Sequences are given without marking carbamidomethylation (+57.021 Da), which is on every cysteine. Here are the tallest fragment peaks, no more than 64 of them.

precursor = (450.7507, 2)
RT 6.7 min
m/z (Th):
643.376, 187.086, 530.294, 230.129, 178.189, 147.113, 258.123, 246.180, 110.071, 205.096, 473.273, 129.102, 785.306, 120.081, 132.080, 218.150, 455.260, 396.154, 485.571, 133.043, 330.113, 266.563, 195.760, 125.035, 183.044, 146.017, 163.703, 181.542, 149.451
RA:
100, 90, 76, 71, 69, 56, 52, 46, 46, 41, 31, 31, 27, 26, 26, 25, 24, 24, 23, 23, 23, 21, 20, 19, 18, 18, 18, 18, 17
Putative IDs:
1. AWLGPGTAK, 99%
Elemental formula: C42H65N11O11; Theoretical neutral mass: 899.4865 Da; Precursor error: +0.4 ppm; Share of listed intensity explained: 43%; Backbone bonds with an ion: 5 of 8; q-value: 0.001; Observed mass: 899.487 Da
Assigned peaks: 129.102 = y1-H2O, 147.113 = y1, 218.150 = y2, 230.129 = a2, 258.123 = b2, 455.260 = y5-H2O, 473.273 = y5, 530.294 = y6, 643.376 = y7

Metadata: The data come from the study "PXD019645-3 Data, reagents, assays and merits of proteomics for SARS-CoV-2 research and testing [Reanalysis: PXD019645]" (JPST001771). Conditions of this sample: material: cells. The protease used was trypsin. The peptides were measured on Orbitrap Fusion Lumos.